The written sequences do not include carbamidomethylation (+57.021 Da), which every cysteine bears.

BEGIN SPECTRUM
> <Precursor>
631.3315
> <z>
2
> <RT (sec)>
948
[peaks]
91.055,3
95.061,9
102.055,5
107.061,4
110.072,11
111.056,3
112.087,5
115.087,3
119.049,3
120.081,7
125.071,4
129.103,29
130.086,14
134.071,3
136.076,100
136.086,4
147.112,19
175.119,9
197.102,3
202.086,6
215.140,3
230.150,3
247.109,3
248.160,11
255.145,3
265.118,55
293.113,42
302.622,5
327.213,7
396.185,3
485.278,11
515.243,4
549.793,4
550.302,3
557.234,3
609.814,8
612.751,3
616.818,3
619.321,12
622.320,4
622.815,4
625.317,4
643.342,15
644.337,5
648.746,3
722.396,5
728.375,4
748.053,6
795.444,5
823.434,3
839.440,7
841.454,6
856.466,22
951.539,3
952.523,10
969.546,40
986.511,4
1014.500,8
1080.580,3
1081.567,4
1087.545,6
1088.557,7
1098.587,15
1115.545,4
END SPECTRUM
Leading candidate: YELGRPPSNTK
Probability: 99%
Monoisotopic mass: 1260.6463 Da
Precursor error: +1.7 ppm
Intensity explained: 76%
Protein: 40S ribosomal protein S8 (PF3D7_1408600, Q8IM10)
Protein positions: 27-37
Protein's organism: Plasmodium falciparum
Residues the ladder does not order: G4-R5, P6-N9
Annotated peaks:
* 102.055 = Imm-E
* 112.087 = Imm-R-NH3
* 129.103 = y1-H2O
* 130.086 = y1-NH3
* 136.076 = Imm-Y
* 147.112 = y1
* 230.150 = y2-H2O
* 248.160 = y2
* 265.118 = a2
* 293.113 = b2
* 327.213 = int. LGR
* 396.185 = int. PPSN
* 485.278 = y9++
* 549.793 = y10++
* 619.321 = b5
* 622.320 = precursor-H2O++
* 622.815 = precursor-NH3++
* 643.342 = y6
* 839.440 = y8-NH3
* 856.466 = y8
* 951.539 = y9-H2O
* 952.523 = y9-NH3
* 969.546 = y9
* 986.511 = a9
* 1014.500 = b9
* 1080.580 = y10-H2O
* 1081.567 = y10-NH3
* 1087.545 = a10
* 1088.557 = a10 M+1
* 1098.587 = y10
* 1115.545 = b10

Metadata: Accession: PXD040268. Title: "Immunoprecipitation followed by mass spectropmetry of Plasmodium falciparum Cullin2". Sample source (organism): Plasmodium falciparum 3D7. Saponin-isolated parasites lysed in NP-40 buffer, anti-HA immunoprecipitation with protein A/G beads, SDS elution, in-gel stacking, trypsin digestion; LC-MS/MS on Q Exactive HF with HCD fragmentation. Recorded for this sample: material: asexual blood-stage parasites (saponin-isolated); extract: anti-HA immunoprecipitate. The protease used was trypsin. Setup: Q Exactive HF, HCD.